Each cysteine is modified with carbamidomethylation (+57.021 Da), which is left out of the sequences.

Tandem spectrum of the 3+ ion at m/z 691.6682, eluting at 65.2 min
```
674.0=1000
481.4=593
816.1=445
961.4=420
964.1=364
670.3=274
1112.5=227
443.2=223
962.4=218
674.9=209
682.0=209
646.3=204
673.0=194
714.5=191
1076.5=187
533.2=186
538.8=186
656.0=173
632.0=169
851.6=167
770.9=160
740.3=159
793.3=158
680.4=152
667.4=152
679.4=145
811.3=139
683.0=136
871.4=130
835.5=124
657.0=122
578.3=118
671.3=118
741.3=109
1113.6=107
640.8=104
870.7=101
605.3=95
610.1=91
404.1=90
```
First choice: ATAQAPAEAGEDPAFLEAWK
Assignment confidence: near certain
Monoisotopic mass: 2071.9851 Da
Precursor mass error: -1.1 ppm
Bonds covered: 12 of 19
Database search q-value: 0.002
Neutral mass: 2071.983 Da
Annotated peaks: y3 404.1, y4 533.2, y5 646.3, y8 961.4, y8^2 481.4, y9 1076.5, y9^2 538.8, y12^2 667.4, y15^2 816.1, y16^2 851.6, b5 443.2, b8 740.3, b9 811.3, b12 1112.5, b13^2 605.3, b14^2 640.8, b15^2 714.5, b16^2 770.9, b17^2 835.5, b19^2 964.1, y11^2 or b14-H2O^2 632.0, y6 or b9-H2O 793.3, y8 M+1 962.4, b12 M+1 1113.6

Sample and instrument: Proteolysis was carried out with trypsin. Fragmentation technique: CID. The fragment scans are low resolution (about ±0.5 m/z).